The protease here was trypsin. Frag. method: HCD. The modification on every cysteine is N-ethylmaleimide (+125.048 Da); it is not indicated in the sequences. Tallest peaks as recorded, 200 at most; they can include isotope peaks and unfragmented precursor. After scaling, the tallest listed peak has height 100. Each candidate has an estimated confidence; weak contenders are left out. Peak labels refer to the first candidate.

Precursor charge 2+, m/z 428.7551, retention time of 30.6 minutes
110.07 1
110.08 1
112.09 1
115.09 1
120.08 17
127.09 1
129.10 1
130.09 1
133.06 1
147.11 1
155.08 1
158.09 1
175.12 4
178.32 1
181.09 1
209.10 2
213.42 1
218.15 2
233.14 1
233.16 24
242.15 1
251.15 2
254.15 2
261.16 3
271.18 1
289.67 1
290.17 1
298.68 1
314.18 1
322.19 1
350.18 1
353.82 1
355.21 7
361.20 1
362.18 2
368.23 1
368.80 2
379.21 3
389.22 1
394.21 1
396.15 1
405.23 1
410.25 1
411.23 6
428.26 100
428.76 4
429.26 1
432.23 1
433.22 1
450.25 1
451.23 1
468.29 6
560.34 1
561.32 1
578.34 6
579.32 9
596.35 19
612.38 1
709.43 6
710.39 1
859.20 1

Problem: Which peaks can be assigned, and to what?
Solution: 147.11 y1+ +K, 218.15 y2+ +A, 355.21 y3+ +H, 468.29 y4+ +L, 596.35 y5+ +Q, 298.68 y5++, 709.43 y6+ +I, 261.16 b2+ +FI, 389.22 b3+ +Q, 710.39 b6+ +LHA, 129.10 y1-H2O+, 130.09 y1-NH3+, 579.32 y5-NH3+, 290.17 y5-NH3++, 233.16 a2+, 428.76 parent++, 209.10 int(HA), 242.15 int(IQ), 251.15 int(LH), 322.19 int(LHA), 379.21 int(QLH), 450.25 int(QLHA), 110.07 imm H, 120.08 imm F, 429.26 parent++ iso1

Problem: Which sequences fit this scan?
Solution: FIQLHAK (very strong, 99%)

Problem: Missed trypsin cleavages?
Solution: None.

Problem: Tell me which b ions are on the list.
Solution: b2, b3 and b6.

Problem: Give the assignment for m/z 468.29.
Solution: That peak, m/z 468.29, is y4+: the last 4 residues (LHAK), charge 1+.